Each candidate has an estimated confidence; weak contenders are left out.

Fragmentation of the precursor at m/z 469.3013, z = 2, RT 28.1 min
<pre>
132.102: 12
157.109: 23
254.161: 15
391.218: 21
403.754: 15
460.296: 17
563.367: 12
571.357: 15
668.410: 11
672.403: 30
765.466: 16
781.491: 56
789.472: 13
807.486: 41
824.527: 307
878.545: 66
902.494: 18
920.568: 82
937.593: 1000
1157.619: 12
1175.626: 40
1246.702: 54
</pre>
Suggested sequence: RPLPVSRL
Posterior probability: 0.90
Also possible: none close
Formula: C42H76N14O10
Error: +1.2 ppm
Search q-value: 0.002
Taxon: Homo sapiens
Measured neutral mass: 936.588 Da
Peak annotations:
parent+ 937.59
y7+ 781.49
parent-H2O++ 460.30
y5+ 571.36
b7++ 403.75
b2+ 254.16
b7-NH3+ 789.47
y1+ 132.10
b5+ 563.37

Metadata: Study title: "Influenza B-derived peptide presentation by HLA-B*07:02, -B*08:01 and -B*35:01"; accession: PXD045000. Biological source: Homo sapiens. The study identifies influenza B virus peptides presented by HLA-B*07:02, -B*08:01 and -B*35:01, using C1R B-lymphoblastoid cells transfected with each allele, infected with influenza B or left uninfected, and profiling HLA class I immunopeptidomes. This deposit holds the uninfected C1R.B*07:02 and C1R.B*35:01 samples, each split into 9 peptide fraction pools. Sample details: strain: C1R.B*07:02; material: B-lymphoblastoid cells; genotype: transfected with HLA-B*07:02; treatment: uninfected; extract: HLA class I peptides immunopurified with W6/32 antibody; fraction: pool 5. No protease step here; the peptides were measured undigested. The measurements were made on Q Exactive.